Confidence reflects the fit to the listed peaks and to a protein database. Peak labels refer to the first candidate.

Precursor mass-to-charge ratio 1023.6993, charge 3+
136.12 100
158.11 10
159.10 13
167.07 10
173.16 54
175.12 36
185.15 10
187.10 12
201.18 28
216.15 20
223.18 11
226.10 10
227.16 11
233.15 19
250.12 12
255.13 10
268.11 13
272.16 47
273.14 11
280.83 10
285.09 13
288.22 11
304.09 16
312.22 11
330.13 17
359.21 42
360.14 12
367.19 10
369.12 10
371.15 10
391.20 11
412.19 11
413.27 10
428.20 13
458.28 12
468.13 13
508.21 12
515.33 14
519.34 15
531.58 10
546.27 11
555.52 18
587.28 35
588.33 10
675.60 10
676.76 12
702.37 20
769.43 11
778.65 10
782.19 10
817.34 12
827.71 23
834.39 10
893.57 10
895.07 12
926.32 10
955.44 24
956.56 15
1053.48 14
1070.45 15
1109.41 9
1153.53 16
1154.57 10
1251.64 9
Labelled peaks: nothing assigned
Sequence: no reliable match

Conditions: The sample analysed here came from Mus musculus. Instrument used: Orbitrap Fusion Lumos. Low-resolution MS/MS; allow 0.5 m/z on fragment masses.